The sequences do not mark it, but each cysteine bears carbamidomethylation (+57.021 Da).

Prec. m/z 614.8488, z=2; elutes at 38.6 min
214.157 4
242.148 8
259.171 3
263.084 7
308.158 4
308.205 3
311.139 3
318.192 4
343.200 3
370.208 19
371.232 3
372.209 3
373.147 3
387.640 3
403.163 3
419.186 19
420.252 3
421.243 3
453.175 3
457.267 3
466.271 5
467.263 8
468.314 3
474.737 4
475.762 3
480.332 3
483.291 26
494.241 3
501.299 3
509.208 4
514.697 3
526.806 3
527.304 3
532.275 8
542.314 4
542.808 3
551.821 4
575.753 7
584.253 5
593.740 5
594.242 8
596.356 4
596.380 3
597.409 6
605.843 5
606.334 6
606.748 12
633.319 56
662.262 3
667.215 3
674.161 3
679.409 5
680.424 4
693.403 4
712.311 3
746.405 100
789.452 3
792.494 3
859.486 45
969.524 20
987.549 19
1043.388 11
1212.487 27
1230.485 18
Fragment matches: 214.157 [a3], 242.148 [b3], 263.084 [y2], 308.158 [y5-H2O++], 370.208 [b4], 419.186 [y3], 421.243 [y7-H2O++], 466.271 [b5-NH3], 468.314 [internal LQII], 483.291 [b5], 532.275 [y4], 542.314 [y9-NH3++], 596.380 [b6], 605.843 [precursor-H2O++], 606.334 [precursor-NH3++], 633.319 [y5], 679.409 [b7-H2O], 746.405 [y6], 792.494 [b8-H2O], 859.486 [y7], 969.524 [y8-H2O], 987.549 [y8]
Proposed peptide: AGLQIITIRDE
Reliability: 99%
Also possible: nothing close
Modified residues: none
Backbone bonds with an ion: 7 of 10
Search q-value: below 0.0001
Source protein: Cyclopropane-fatty-acyl-phospholipid synthase (CCNA_01494, A0A0H3C6R6)
Location: 297-307
Neutral mass: 1227.683 Da
Specificity: one end was not made by the enzyme

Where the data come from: Biological source: Caulobacter vibrioides NA1000. The sample: strain: NA1000; medium: PYE. Digestion enzyme: trypsin. The instrument in this experiment was timsTOF Pro.